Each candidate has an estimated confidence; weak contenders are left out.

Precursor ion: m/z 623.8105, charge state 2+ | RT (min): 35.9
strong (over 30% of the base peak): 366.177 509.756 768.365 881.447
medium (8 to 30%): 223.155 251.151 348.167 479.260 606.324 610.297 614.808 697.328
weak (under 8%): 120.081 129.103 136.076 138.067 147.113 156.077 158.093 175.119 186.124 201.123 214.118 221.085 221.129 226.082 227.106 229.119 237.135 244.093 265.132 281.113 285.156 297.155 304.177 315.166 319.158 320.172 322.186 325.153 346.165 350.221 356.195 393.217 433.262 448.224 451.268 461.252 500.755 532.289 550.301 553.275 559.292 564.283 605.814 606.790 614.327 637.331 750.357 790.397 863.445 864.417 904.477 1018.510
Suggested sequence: EVHIASGSSGFR (99%)
Matched intensity: 86%; Termini: one end was not made by the enzyme; Residues whose order the peaks leave open: S8-G10
Peak identities: y8 (768.365); b3 (366.177); y9 (881.447); y10++ (509.756); y7 (697.328); b3-H2O (348.167); precursor-H2O++ (614.808); int HI-CO (223.155); b4 (479.260); int HI (251.151); y6 (610.297); y10 (1018.510); a2 (201.123); b4-H2O (461.252); b5 (550.301); int VH (237.135); F immonium (120.081); y11++ (559.292); a4 (451.268); y1 (175.119); y2 (322.186); y8-H2O (750.357); b5-H2O (532.289); b6 (637.331); y2-H2O (304.177); y9-NH3 (864.417); b2 (229.119); y5 (553.275); int VHI (350.221); y9-H2O (863.445); y10-H2O++ (500.755); y1-NH3 (158.093)

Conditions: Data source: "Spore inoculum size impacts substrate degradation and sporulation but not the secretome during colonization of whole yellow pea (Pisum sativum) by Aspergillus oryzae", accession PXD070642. The study's record names Lathyrus oleraceus and Aspergillus oryzae RIB40. Aqueous extracts of colonized peas; SDC lysis, TCEP/CAA reduction-alkylation, Lys-C/trypsin digestion, C18 cleanup; nanoLC C18 85 min gradient, Orbitrap Exploris 480 DDA HCD, technical triplicates. Experimental condition: material: aqueous extract of colonized pea; time: 7 days; medium: whole yellow pea (solid-state fermentation). Protein digestion was performed with trypsin. Data were collected on Orbitrap Exploris 480.